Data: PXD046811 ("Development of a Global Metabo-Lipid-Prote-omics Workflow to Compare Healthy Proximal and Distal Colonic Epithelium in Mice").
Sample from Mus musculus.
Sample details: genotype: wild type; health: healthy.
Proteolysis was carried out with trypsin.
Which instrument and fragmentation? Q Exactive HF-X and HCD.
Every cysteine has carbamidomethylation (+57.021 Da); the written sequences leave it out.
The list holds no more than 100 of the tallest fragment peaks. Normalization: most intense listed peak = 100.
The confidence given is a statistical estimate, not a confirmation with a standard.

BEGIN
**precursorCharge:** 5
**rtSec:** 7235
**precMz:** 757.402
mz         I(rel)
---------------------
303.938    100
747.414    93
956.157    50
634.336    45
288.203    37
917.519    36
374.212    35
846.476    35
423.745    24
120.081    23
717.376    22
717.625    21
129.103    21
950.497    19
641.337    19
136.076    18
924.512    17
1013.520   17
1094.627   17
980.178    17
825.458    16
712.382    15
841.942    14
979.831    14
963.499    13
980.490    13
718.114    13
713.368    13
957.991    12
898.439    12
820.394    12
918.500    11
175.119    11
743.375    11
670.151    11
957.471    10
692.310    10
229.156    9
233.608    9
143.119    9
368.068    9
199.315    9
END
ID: RSGVAYIVAPSGSTADKVVIEACDELGIVLAHTDLR
Chance of being right: 90%
Modifications: only the fixed ones; Chemical formula: C164H272N46O54S; Calculated mass: 3781.9673 Da; Bond coverage: 11 of 35; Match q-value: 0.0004; Protein: Bifunctional purine biosynthesis protein ATIC (Atic, Q9CWJ9); Protein positions: 553-588; Protein's organism: Mus musculus; Order not fixed by the main ion series: R1-Y6, P10-E21, A22-L26, G27-V29, H32-D34
Marked peaks:
175.119: y1
288.203: y2
641.337: y5
712.382: y6
825.458: y7
1094.627: y10
841.942: y15^2
956.157: y27^3
979.831: y28^3
634.336: b6
747.414: b7
374.212: b7^2
846.476: b8
423.745: b8^2
917.519: b9
136.076: immonium Y